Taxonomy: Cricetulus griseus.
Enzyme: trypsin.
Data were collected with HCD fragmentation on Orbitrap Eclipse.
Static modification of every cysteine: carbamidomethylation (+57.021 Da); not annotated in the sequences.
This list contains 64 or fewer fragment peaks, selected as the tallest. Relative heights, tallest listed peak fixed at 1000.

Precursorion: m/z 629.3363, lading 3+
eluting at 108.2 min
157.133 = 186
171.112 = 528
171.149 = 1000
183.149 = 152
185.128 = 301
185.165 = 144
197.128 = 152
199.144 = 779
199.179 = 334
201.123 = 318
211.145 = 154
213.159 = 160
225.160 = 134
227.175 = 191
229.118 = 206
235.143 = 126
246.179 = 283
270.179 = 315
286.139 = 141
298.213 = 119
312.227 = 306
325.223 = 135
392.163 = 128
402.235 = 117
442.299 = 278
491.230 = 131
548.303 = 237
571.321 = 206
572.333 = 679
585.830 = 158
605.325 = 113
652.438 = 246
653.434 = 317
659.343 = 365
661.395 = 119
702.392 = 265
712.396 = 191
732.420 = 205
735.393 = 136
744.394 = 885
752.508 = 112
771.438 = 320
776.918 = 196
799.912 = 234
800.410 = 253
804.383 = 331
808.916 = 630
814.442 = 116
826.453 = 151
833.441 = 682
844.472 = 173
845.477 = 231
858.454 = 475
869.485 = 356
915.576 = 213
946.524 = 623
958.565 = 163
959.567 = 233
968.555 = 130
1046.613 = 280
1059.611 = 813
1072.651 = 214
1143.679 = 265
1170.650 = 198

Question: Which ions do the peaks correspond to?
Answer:
171.112,b2
270.179,b3
286.139,int. VEG
548.303,y5
585.830,y11^2
659.343,y12^2
661.395,y6
712.396,y14-CH4SO^2
732.420,y7
735.393,y14-H2O^2
744.394,y14^2
776.918,y15-CH4SO^2
799.912,y15-H2O^2
800.410,y15-NH3^2
808.916,y15^2
826.453,y16-CH4SO^2
858.454,y16^2
869.485,y8
968.555,y9
1170.650,y11

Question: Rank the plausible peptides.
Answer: GIVEGLM(ox)TTVHAITATQK (99%)

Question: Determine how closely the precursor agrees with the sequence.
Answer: Expected m/z 629.3399; deviation -5.7 ppm.

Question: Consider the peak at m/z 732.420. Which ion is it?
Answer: The ion observed at m/z 732.420 is y7. It represents the last 7 residues (AITATQK), charge 1+.